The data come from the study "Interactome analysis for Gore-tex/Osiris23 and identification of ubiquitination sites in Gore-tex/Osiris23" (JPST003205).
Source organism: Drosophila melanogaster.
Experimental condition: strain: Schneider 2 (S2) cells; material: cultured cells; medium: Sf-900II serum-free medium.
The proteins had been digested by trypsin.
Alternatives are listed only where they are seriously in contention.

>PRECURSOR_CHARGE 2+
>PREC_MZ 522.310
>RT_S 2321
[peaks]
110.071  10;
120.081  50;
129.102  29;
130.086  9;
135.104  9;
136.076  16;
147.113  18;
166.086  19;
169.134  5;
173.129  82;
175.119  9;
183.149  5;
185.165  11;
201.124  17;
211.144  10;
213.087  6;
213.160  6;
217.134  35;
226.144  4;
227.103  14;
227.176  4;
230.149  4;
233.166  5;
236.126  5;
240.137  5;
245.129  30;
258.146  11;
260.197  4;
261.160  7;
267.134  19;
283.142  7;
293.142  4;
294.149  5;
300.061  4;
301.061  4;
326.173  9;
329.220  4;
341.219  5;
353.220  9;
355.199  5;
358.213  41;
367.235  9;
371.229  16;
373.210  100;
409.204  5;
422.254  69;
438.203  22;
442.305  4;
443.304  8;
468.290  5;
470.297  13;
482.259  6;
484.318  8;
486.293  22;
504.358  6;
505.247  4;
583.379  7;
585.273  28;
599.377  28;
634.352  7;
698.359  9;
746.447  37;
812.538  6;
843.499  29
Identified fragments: 120.081 -> immonium F | 129.102 -> y(1)-H2O | 130.086 -> y(1)-NH3 | 147.113 -> y(1) | 173.129 -> a(2) | 183.149 -> int(LP-CO) | 201.124 -> b(2) | 211.144 -> int(LP) | 217.134 -> int(PF-CO) | 227.103 -> int(PE) | 227.176 -> int(LI) | 233.166 -> int(FL-CO) | 245.129 -> int(PF) | 258.146 -> y(2)-H2O | 261.160 -> int(FL) | 355.199 -> y(3)-H2O | 358.213 -> int(LPF) | 373.210 -> y(3) | 422.254 -> y(7)++ | 486.293 -> y(4) | 599.377 -> y(5) | 746.447 -> y(6) | 843.499 -> y(7)
Putative IDs: {"SLPFLIPEK": "99%"}
PTMs: none
Elemental formula: C51H82N10O13
Calculated monoisotopic mass: 1042.6063 Da
Explained intensity: 65%
Protein: Alpha-1,2-mannosyltransferase Alg9 (Alg9, Q9VBV8)
Observed mass: 1042.605 Da
Order taken from the database: S1-L2, P7-E8